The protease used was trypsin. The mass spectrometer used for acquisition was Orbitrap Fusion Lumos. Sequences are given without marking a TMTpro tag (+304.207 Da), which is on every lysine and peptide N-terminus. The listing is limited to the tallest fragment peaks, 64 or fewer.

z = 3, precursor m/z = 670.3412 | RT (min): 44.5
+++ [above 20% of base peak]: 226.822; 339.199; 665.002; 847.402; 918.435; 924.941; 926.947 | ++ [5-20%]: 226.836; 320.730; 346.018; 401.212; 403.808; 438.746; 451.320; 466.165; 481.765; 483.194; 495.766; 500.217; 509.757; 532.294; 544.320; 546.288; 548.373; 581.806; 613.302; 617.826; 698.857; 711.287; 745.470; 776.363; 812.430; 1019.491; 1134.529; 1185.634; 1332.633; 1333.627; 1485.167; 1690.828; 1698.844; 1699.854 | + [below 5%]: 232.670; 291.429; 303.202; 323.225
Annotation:
* 500.22 = y5
* 613.30 = y6 +I
* 776.36 = y7 +Y
* 847.40 = y8 +A
* 918.44 = y9 +A
* 1019.49 = y10 +T
* 1332.63 = y13 +AQN
* 339.20 = b3++ +RTD
* 438.75 = b5++ +AQ
* 495.77 = b6++ +N
* 546.29 = b7++ +T
* 581.81 = b8++ +A
* 698.86 = b10++ +AY
* 483.19 = y5-NH3
Assignment: RTDAQNTAAYIGNGD[-18.0106]R, low
Measured neutral mass: 2008.002 Da